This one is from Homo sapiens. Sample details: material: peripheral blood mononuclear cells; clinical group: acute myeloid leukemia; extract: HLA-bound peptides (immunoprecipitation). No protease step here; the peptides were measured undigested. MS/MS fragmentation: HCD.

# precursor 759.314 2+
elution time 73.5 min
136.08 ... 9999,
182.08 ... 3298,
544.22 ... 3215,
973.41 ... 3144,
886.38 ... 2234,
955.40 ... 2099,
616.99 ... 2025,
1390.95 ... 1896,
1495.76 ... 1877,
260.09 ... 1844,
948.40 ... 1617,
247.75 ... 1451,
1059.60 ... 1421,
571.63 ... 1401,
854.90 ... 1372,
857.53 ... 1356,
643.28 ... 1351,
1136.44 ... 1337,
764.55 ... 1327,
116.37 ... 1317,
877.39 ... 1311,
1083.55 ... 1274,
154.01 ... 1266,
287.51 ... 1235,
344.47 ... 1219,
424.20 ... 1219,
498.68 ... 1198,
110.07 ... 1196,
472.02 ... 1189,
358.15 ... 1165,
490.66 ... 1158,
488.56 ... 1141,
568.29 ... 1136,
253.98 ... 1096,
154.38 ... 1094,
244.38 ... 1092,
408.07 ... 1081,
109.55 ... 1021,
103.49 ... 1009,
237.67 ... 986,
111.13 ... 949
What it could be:
1) YGHGEVQDSYEAY (confident, 99%)
PTMs: none | Matched intensity: 40% | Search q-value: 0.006
Fragment annotation:
110.07 → imm H
136.08 → imm Y
182.08 → y_1+
358.15 → b_3+
544.22 → b_5+
643.28 → b_6+
886.38 → b_8+
955.40 → b_9-H2O+
973.41 → b_9+